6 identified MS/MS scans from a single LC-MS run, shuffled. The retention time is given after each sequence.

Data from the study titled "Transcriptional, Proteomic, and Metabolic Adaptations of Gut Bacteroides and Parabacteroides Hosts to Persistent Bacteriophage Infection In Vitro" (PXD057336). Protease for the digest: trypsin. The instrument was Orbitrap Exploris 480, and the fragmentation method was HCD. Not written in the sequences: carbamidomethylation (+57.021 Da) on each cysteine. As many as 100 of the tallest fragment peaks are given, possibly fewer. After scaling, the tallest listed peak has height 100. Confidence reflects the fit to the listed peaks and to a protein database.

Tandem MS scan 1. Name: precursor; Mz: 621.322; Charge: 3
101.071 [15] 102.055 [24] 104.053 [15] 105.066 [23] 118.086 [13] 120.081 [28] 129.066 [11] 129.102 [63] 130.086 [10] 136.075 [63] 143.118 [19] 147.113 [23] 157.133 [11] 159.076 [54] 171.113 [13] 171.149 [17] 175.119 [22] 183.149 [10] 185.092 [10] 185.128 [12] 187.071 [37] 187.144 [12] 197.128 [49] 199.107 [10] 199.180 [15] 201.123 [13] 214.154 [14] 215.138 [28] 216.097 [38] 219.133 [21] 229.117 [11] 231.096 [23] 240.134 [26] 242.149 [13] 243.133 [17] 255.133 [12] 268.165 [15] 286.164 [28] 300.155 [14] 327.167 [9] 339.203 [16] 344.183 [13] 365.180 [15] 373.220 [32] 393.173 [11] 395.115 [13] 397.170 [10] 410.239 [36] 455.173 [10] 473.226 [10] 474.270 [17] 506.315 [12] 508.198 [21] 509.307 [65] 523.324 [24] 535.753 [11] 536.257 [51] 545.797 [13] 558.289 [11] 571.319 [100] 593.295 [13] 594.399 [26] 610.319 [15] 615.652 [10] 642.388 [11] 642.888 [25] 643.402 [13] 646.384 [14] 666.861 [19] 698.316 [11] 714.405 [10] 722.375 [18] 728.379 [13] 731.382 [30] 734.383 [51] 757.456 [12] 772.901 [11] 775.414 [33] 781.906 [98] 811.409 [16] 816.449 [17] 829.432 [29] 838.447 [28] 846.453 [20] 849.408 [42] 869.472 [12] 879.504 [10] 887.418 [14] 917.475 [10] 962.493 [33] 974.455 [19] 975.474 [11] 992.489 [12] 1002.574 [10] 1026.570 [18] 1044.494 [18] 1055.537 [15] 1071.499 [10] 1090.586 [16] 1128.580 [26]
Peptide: N[Deamidated]AITELEKLDYPTPTR [95%]
Explained peaks:
- 102.055: imm(E)
- 136.075: imm(Y)
- 159.076: a2
- 175.119: y1
- 187.071: b2
- 286.164: y5²⁺
- 300.155: b3
- 344.183: ITE internal
- 373.220: y3
- 473.226: TELE internal
- 474.270: y4
- 545.797: y9²⁺
- 571.319: y5
- 610.319: y10²⁺
- 615.652: p-NH3³⁺
- 666.861: y11²⁺
- 722.375: y12-H2O²⁺
- 731.382: y12²⁺
- 734.383: y6
- 772.901: y13-H2O²⁺
- 781.906: y13²⁺
- 838.447: y14²⁺
- 849.408: y7
- 962.493: y8
- 1090.586: y9
- 1128.580: b10
Eluted at 87.4 min

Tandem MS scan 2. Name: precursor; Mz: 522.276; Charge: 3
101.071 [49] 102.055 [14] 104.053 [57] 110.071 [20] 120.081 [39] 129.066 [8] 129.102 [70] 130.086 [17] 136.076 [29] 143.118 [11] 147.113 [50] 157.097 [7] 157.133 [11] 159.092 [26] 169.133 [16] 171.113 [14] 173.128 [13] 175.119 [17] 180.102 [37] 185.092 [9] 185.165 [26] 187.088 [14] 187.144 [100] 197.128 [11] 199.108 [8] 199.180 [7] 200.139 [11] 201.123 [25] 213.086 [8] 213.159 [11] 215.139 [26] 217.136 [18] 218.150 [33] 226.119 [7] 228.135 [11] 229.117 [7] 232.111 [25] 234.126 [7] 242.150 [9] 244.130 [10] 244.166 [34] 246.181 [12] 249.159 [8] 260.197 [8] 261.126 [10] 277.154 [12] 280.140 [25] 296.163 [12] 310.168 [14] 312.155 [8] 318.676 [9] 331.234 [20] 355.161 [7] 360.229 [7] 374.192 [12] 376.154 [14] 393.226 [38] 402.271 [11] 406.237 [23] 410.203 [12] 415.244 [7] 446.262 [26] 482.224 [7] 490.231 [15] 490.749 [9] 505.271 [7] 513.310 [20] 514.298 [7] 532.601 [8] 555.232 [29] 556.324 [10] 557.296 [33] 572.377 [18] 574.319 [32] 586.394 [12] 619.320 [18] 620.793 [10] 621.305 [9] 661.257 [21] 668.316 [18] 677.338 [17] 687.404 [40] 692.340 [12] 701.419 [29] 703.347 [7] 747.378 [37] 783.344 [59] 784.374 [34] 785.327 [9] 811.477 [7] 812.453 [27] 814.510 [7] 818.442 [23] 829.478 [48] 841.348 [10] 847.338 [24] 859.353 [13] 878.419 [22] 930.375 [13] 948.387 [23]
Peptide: AAHLPEQMIQN[Deamidated]IAK [99%]
Explained peaks:
- 101.071: imm(Q)
- 102.055: imm(E)
- 104.053: imm(M)
- 110.071: imm(H)
- 129.102: y1-H2O
- 130.086: y1-NH3
- 147.113: y1
- 200.139: y2-H2O
- 201.123: y2-NH3
- 218.150: y2
- 280.140: b3
- 331.234: y3
- 355.161: PEQ internal
- 374.192: b7²⁺
- 393.226: b4
- 446.262: y4
- 557.296: y5-NH3
- 574.319: y5
- 619.320: b6
- 687.404: y6
- 747.378: b7
- 818.442: y7
- 878.419: b8
Eluted at 59.8 min

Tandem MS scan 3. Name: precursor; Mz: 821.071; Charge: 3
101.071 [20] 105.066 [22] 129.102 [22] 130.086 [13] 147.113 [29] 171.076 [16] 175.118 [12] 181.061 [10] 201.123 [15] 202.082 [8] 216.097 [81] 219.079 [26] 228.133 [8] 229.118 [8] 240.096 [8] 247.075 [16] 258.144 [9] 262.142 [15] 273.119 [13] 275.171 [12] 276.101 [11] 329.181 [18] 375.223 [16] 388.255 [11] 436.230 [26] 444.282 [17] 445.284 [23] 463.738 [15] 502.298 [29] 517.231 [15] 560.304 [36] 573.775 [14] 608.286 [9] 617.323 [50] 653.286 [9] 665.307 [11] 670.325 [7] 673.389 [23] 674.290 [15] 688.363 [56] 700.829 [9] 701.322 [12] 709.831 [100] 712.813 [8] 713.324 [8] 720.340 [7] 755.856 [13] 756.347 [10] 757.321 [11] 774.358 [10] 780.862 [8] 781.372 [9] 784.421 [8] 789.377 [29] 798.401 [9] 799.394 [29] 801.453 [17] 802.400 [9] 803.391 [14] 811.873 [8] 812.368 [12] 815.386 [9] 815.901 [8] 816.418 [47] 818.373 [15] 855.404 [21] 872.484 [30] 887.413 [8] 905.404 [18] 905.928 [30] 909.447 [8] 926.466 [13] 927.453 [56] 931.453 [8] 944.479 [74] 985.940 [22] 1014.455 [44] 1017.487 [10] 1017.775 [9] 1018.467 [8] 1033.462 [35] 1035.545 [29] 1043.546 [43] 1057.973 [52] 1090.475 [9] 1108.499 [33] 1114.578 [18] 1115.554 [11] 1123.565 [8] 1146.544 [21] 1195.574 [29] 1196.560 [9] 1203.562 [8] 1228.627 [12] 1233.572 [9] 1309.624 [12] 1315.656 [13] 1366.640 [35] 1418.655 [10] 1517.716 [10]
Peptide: SQLSDKDMQLSNAVQQAN[Deamidated]NLQK [95%]
Explained peaks:
- 101.071: imm(Q)
- 129.102: y1-H2O
- 130.086: y1-NH3
- 147.113: y1
- 201.123: LS internal
- 202.082: SN internal
- 216.097: b2
- 219.079: DM-CO internal
- 228.133: VQ internal
- 247.075: DM internal
- 258.144: y2-NH3
- 273.119: SNA internal
- 275.171: y2
- 329.181: b3
- 388.255: y3
- 502.298: y4
- 517.231: b9²⁺
- 573.775: b10²⁺
- 608.286: b11-H2O²⁺
- 617.323: y5
- 665.307: b12-H2O²⁺
- 688.363: y6
- 700.829: b13-H2O²⁺
- 701.322: b13-NH3²⁺
- 709.831: b13²⁺
- 756.347: b7-H2O
- 774.358: b7
- 799.394: y7-NH3
- 816.418: y7
- 905.404: b8
- 927.453: y8-NH3
- 944.479: y8
- 1033.462: b9
- 1043.546: y9
- 1114.578: y10
- 1123.565: y20²⁺
- 1146.544: b10
- 1228.627: y11
- 1233.572: b11
- 1315.656: y12
- 1418.655: b13
- 1517.716: b14
Eluted at 58.1 min

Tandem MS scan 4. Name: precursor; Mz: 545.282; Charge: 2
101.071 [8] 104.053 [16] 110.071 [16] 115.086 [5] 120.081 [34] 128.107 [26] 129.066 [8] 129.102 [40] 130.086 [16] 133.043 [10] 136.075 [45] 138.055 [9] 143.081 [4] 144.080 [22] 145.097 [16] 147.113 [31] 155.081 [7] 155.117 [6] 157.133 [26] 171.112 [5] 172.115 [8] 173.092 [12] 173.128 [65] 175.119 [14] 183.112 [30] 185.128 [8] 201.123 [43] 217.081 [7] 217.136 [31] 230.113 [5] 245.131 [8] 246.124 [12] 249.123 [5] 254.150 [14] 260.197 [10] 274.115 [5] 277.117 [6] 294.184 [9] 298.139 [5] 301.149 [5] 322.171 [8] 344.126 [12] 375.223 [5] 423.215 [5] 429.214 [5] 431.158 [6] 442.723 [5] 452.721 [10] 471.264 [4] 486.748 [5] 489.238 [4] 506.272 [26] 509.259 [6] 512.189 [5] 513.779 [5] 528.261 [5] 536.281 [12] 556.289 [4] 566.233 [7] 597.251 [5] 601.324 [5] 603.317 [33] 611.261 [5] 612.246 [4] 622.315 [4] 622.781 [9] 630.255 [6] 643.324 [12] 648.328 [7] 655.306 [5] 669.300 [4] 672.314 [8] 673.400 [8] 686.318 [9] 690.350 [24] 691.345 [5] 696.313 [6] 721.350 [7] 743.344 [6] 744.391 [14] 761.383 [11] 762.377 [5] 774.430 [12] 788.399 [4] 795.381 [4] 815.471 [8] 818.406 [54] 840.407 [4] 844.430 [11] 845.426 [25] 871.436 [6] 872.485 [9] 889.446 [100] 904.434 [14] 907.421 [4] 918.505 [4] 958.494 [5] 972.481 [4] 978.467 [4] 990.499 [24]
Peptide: VTAGASPMDIK [99%]
Explained peaks:
- 101.071: AG-CO internal
- 104.053: imm(M)
- 129.066: AG internal
- 129.102: y1-H2O
- 130.086: y1-NH3
- 145.097: TA-CO internal
- 147.113: y1
- 155.081: TA-H2O internal
- 173.092: TA internal
- 173.128: a2
- 183.112: b2-H2O
- 201.123: b2
- 230.113: TAG internal
- 254.150: b3-H2O
- 260.197: y2
- 301.149: TAGA internal
- 344.126: PMD internal
- 375.223: y3
- 431.158: SPMD internal
- 486.748: y10-H2O²⁺
- 489.238: y4-NH3
- 536.281: p-H2O²⁺
- 603.317: y5
- 690.350: y6
- 761.383: y7
- 818.406: y8
- 871.436: y9-H2O
- 889.446: y9
- 972.481: y10-H2O
- 990.499: y10
Eluted at 49.1 min

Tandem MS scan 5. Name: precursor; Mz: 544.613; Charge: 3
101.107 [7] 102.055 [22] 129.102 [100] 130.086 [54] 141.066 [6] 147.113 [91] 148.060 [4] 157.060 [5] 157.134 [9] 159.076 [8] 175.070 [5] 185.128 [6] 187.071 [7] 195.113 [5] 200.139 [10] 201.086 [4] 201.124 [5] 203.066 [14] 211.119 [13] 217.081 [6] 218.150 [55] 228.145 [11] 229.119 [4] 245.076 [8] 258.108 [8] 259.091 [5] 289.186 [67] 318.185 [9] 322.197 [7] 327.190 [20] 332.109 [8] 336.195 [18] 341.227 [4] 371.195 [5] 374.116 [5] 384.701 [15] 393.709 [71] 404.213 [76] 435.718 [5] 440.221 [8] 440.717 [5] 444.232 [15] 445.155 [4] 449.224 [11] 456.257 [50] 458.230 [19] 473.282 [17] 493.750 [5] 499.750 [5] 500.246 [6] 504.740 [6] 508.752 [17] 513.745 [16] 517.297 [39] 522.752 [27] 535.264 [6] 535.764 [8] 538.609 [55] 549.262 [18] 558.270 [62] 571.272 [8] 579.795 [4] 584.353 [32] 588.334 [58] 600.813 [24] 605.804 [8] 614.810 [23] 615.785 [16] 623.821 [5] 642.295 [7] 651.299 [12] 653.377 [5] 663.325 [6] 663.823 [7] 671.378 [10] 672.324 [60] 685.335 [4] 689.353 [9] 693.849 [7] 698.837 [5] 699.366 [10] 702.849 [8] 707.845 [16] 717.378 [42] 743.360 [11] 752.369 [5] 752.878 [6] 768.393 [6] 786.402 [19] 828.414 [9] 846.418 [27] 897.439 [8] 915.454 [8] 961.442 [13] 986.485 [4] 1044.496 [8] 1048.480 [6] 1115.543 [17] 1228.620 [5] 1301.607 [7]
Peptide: ARLDKSDEEAIN[Deamidated]AAK [99%]
Explained peaks:
- 101.107: imm(K)
- 102.055: imm(E)
- 129.102: y1-H2O
- 130.086: y1-NH3
- 147.113: y1
- 157.134: AI-CO internal
- 159.076: N[Deamidated]A-CO internal
- 175.070: SD-CO internal
- 185.128: AI internal
- 187.071: N[Deamidated]A internal
- 200.139: y2-H2O
- 201.086: EA internal
- 201.124: y2-NH3
- 203.066: SD internal
- 211.119: b2-NH3
- 217.081: DE-CO internal
- 218.150: y2
- 228.145: b2
- 229.119: LD internal
- 245.076: DE internal
- 258.108: N[Deamidated]AA internal
- 259.091: EE internal
- 289.186: y3
- 327.190: b6-H2O²⁺
- 332.109: SDE internal
- 336.195: b6²⁺
- 341.227: b3
- 371.195: AIN[Deamidated]A internal
- 374.116: DEE internal
- 384.701: b7-H2O²⁺
- 393.709: b7²⁺
- 404.213: y4
- 445.155: DEEA internal
- 449.224: b8-H2O²⁺
- 456.257: b4
- 458.230: b8²⁺
- 513.745: b9-H2O²⁺
- 517.297: y5
- 522.752: b9²⁺
- 538.609: p-H2O³⁺
- 549.262: b10-H2O²⁺
- 558.270: b10²⁺
- 584.353: b5
- 588.334: y6
- 605.804: b11-H2O²⁺
- 614.810: b11²⁺
- 653.377: b6-H2O
- 663.325: b12-H2O²⁺
- 663.823: b12-H2O²⁺ 13C
- 671.378: b6
- 672.324: b12²⁺
- 698.837: b13-H2O²⁺
- 699.366: y7-H2O
- 702.849: y13²⁺
- 707.845: b13²⁺
- 717.378: y7
- 743.360: b14²⁺
- 768.393: b7-H2O
- 786.402: b7
- 828.414: y8-H2O
- 846.418: y8
- 897.439: b8-H2O
- 915.454: b8
- 961.442: y9
- 1044.496: b9
- 1048.480: y10
- 1115.543: b10
- 1228.620: b11
Eluted at 35.7 min

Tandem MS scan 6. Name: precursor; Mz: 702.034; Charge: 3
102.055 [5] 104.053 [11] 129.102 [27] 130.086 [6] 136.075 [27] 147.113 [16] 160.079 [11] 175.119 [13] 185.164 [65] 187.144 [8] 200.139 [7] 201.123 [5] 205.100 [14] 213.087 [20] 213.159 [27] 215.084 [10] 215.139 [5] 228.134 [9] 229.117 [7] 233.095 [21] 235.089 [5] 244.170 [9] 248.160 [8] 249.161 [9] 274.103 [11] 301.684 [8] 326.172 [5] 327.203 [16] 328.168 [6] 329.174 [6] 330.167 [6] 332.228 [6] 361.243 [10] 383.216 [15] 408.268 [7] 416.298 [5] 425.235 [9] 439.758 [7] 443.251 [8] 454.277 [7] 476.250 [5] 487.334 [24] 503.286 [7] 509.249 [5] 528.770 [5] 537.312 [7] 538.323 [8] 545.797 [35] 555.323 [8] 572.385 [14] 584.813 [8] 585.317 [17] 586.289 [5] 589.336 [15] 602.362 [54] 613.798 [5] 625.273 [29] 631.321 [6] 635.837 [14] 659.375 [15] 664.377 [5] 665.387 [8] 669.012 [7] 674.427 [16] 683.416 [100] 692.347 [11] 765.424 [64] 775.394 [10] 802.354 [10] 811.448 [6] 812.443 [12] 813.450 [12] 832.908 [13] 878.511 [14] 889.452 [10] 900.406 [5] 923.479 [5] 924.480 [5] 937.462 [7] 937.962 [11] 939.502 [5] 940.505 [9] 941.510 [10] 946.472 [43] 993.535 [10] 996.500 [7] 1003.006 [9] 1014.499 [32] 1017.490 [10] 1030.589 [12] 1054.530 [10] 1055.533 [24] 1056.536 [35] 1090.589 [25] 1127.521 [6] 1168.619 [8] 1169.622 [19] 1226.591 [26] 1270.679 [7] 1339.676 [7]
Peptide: VINLDKDSEPDIYN[Deamidated]AIKR [99%]
Explained peaks:
- 102.055: imm(E)
- 136.075: imm(Y)
- 175.119: y1
- 185.164: a2
- 200.139: y3-NH3²⁺
- 201.123: LD-CO internal
- 213.087: PD internal
- 213.159: b2
- 228.134: IN internal
- 229.117: LD internal
- 244.170: y4²⁺
- 301.684: y5²⁺
- 326.172: PDI internal
- 327.203: b3
- 383.216: y6²⁺
- 416.298: y3
- 439.758: y7²⁺
- 487.334: y4
- 545.797: y9²⁺
- 602.362: y5
- 613.798: b11²⁺
- 631.321: y16³⁺
- 669.012: y17³⁺
- 765.424: y6
- 775.394: y13²⁺
- 832.908: y14²⁺
- 878.511: y7
- 889.452: y15²⁺
- 937.462: y16-H2O²⁺
- 937.962: y16-NH3²⁺
- 946.472: y16²⁺
- 993.535: y8
- 996.500: b9-H2O
- 1003.006: y17²⁺
- 1014.499: b9
- 1090.589: y9
- 1226.591: b11
- 1339.676: b12
Eluted at 61.7 min